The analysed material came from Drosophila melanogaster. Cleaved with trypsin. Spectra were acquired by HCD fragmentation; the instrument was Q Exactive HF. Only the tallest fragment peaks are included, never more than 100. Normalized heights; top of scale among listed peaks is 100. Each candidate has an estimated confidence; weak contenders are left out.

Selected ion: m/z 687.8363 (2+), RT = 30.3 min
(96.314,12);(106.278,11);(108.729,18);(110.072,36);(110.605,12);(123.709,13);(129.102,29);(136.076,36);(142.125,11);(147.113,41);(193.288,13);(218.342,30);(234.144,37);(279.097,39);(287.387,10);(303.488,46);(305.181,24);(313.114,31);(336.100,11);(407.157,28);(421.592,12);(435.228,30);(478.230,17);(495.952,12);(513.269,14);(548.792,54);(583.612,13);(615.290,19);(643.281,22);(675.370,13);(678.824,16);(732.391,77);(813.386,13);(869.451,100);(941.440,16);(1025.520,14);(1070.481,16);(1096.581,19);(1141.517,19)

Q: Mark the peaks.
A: 147.113 (y1); 234.144 (y2); 305.181 (y3); 675.370 (y6); 732.391 (y7); 869.451 (y8); 435.228 (y8^2); 1025.520 (y10); 513.269 (y10^2); 1096.581 (y11); 548.792 (y11^2); 279.097 (b2); 407.157 (b4); 643.281 (b6); 813.386 (b8); 941.440 (b9); 1070.481 (b10); 1141.517 (b11); 129.102 (y1-H2O); 615.290 (a6); 678.824 (precursor-H2O^2); 110.072 (immonium H); 136.076 (immonium Y)

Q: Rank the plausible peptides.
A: YDAGVHGLQEASK
Confidence in the match: 99%

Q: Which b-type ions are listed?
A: b2, b4, b6, b8, b9, b10 and b11.

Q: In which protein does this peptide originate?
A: Ubiquitin carboxyl-terminal hydrolase 7 (Usp7, Q9VYQ8), residues 406 to 418.

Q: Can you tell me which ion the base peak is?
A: m/z 869.451: y8, the last 8 residues (HGLQEASK), charge 1+.

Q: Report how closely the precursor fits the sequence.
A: The calculated m/z comes out at 687.8360, for an error of +0.4 ppm.